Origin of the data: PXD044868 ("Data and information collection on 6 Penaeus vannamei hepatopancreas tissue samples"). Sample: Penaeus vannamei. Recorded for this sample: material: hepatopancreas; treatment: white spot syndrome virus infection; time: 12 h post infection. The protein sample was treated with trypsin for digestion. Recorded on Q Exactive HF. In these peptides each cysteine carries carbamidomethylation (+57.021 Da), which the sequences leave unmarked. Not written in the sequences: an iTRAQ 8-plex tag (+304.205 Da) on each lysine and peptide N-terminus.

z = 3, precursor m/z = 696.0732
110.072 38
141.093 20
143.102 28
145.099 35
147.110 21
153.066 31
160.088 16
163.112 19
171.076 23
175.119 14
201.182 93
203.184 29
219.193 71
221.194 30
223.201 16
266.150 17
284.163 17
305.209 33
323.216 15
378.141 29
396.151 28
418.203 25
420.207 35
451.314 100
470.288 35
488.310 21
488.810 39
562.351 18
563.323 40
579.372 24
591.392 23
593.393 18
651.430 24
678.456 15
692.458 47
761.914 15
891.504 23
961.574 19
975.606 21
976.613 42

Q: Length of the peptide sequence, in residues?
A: It contains 10 residues.

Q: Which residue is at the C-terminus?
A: Residue: lysine (K).

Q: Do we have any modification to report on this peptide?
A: No, there is none to report.

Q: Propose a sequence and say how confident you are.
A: SKDGEPWNLK, firm

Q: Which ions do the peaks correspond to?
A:
y1 451.314
b3^2+ 470.288
b5^2+ 563.323
y3 678.456
b8^2+ 761.914
y5 961.574